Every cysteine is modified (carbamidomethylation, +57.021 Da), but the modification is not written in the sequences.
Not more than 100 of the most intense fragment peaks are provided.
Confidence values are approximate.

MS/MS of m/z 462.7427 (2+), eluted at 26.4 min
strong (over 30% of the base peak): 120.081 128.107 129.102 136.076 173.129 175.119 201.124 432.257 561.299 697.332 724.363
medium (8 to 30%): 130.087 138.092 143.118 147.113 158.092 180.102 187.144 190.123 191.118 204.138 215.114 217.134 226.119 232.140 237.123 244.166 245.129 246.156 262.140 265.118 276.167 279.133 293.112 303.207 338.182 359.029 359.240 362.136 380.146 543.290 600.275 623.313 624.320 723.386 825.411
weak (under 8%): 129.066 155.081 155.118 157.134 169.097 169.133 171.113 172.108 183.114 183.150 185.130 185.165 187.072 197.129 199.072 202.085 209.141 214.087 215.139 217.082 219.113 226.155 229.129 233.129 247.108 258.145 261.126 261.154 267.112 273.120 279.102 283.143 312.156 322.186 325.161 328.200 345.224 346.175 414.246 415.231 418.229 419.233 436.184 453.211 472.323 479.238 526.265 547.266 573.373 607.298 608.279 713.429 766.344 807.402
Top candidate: VTYESIGR
Match confidence: 99%
PTMs: none | Monoisotopic mass: 923.4712 Da | Error: -0.4 ppm | Explained intensity: 50% | Bonds covered: 7 of 7 | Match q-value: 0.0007 | Protein match: Dihydrofolate reductase (folA, B4F2I5) | Residues: 46-53 | Species: Proteus mirabilis | Measured neutral mass: 923.471 Da | Order not shown by the fragments: none
Ions assigned: 175.12 = y1; 232.14 = y2; 345.22 = y3; 432.26 = y4; 561.30 = y5; 724.36 = y6; 825.41 = y7; 201.12 = b2; 158.09 = y1-NH3; 215.11 = y2-NH3; 328.20 = y3-NH3; 414.25 = y4-H2O; 415.23 = y4-NH3; 543.29 = y5-H2O; 807.40 = y7-H2O; 183.11 = b2-H2O; 346.18 = b3-H2O; 173.13 = a2; 143.12 = int IG-CO; 171.11 = int IG; 199.07 = int ES-H2O; 217.08 = int ES; 237.12 = int TY-CO; 247.11 = int TY-H2O; 258.15 = int SIG; 265.12 = int TY; 293.11 = int YE; 362.14 = int YES-H2O; 380.15 = int YES; 136.08 = imm(Y)

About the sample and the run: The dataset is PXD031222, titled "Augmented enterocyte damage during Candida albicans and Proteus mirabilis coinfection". The study covers Candida albicans and Proteus mirabilis HI4320. Recorded for this sample: strain: HI4320; medium: KBM cell culture medium; treatment: none (unconditioned medium); time: 5 h. The protease used was trypsin. Recorded on Q Exactive HF.